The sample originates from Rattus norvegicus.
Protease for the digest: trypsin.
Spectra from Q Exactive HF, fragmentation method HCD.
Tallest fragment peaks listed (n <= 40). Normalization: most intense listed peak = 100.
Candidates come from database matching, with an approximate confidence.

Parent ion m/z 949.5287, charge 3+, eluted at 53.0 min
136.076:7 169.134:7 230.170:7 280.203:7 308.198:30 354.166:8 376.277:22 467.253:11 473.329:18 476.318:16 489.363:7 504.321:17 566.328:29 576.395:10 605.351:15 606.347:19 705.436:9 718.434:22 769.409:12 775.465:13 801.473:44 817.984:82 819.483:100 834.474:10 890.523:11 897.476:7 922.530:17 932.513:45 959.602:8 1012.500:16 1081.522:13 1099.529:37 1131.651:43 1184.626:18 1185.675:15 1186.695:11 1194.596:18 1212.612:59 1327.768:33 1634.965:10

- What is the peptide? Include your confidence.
  [TMT6plex]-TFQYQDSLPPLPVPSLEESLK[TMT6plex]
Match confidence: 99%

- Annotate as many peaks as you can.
  376.277 (y1 +K[TMT6plex]), 489.363 (y2 +L), 576.395 (y3 +S), 705.436 (y4 +E), 834.474 (y5 +E), 1131.651 (y8 +PSL), 566.328 (y8++), 1327.768 (y10 +PV), 1634.965 (y13 +PPL), 817.984 (y13++), 606.347 (b3 +[TMT6plex]-TFQ), 769.409 (b4 +Y), 897.476 (b5 +Q), 1012.500 (b6 +D), 1099.529 (b7 +S), 1212.612 (b8 +L), 1081.522 (b7-H2O), 1194.596 (b8-H2O), 308.198 (internal LPP), 504.321 (internal PPLPV), 136.076 (Y immonium), 230.170 (cleaved tag)

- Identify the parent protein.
  Peroxisomal carnitine O-octanoyltransferase (Crot, P11466), residues 13 to 33.

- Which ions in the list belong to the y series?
  y1, y2, y3, y4, y5, y8, y10 and y13.